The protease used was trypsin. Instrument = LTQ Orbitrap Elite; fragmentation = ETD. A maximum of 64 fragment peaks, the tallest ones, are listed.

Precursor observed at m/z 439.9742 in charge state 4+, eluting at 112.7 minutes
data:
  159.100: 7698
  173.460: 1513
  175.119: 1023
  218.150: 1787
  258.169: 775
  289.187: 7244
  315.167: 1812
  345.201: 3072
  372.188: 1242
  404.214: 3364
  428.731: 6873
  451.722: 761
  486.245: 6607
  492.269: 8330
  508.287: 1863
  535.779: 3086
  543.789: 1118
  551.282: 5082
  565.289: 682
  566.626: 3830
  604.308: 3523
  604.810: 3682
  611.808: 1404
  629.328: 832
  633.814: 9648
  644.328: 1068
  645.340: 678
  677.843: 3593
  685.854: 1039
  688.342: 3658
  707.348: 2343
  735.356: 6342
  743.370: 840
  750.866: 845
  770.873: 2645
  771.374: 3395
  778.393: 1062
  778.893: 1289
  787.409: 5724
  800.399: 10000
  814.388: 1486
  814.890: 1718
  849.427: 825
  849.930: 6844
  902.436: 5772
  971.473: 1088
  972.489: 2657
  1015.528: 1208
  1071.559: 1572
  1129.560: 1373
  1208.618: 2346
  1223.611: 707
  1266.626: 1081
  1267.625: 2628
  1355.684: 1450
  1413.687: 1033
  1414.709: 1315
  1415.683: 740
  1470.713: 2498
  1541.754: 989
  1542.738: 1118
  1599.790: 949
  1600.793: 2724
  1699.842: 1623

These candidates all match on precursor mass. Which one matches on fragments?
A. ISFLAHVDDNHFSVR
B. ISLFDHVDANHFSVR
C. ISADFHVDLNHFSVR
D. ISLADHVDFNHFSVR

Answer: C
Ion types: c and z; matched: 21 for A, 21 for B, 35 for C and 21 for D.

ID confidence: secure, 99%
Peak labels: 159.100 -> z1+; 175.119 -> y1+; 218.150 -> c2+; 258.169 -> z2+; 289.187 -> c3+; 315.167 -> z5++; 345.201 -> z3+; 372.188 -> z6++; 404.214 -> c4+; 428.731 -> z7++; 451.722 -> c8++; 486.245 -> z8++; 492.269 -> z4+; 508.287 -> y4+; 535.779 -> z9++; 551.282 -> c5+; 565.289 -> c10++; 604.308 -> z10++; 604.810 -> z10++ isotope; 629.328 -> z5+; 633.814 -> c11++; 677.843 -> z11++; 688.342 -> c6+; 707.348 -> c12++; 735.356 -> z12++; 743.370 -> z6+; 750.866 -> c13++; 770.873 -> z13++; 771.374 -> z13++ isotope; 787.409 -> c7+; 800.399 -> c14++; 814.388 -> z14++; 814.890 -> z14++ isotope; 902.436 -> c8+; 971.473 -> z8+; 972.489 -> z8+H+; 1015.528 -> c9+; 1071.559 -> z9+H+; 1129.560 -> c10+; 1208.618 -> z10+H+; 1266.626 -> c11+; 1355.684 -> z11+H+; 1413.687 -> c12+; 1470.713 -> z12+H+; 1541.754 -> z13+H+; 1599.790 -> c14+